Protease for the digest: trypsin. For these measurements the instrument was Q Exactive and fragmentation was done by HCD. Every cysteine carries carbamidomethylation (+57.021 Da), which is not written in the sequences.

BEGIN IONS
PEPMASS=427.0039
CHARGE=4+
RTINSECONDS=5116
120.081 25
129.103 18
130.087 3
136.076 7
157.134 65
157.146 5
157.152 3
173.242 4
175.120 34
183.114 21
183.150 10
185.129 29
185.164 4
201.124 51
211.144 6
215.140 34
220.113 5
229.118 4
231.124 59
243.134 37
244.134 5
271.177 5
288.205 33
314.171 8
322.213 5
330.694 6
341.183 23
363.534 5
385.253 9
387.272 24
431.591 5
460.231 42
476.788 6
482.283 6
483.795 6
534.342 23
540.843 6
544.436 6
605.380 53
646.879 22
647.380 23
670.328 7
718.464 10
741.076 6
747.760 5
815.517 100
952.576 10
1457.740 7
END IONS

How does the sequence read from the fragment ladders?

For precursor m/z 427.0039 and charge 4+: neutral mass 1703.986 Da.

Series: y; read from: C-terminus; start: water plus a proton (19.018):
y1 175.120: +156.102 = R
y2 288.205: +113.085 = L/I
y3 387.272: +99.067 = V
y4 534.342: +147.070 = F
y5 605.380: +71.038 = A
y6 718.464: +113.084 = L/I
y7 815.517: +97.053 = P
y8 952.576: +137.059 = H
Intact peptide (MH+) less the final y ion: 752.42 = an unresolved gap

In the b series, reading runs from the N-terminus and begins at a proton (1.007):
b2 185.129: +184.122 = a gap that could be A + L/I
b3 314.171: +129.042 = E

The complement of y 952.576 lies 439.25 from b 314.171: an unresolved gap

Partial sequence: {184.122}E{439.25}HPLAFVLR. Any L could be I.

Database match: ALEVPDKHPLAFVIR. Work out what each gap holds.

AL accounts for the 184.122 gap (calc. 184.121).
VPDK accounts for the 439.25 gap (calc. 439.243).
Its calculated mass is 1703.972 Da, and the precursor gives 1703.986.

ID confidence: very high, 99%
Assigned peaks: 815.517 y7, 157.134 a2, 605.380 y5, 201.124 EV-CO internal, 243.134 LE internal, 175.120 y1, 215.140 LE-CO internal, 288.205 y2, 185.129 b2, 120.081 immonium F, 387.272 y3, 534.342 y4, 341.183 PDK internal, 647.380 y11++ 13C, 646.879 y11++, 952.576 y8, 183.150 PL-CO internal, 718.464 y6, 314.171 b3, 476.788 y8++, 540.843 y9++, 211.144 PL internal, 431.591 y11+++, 271.177 y2-NH3, 229.118 EV internal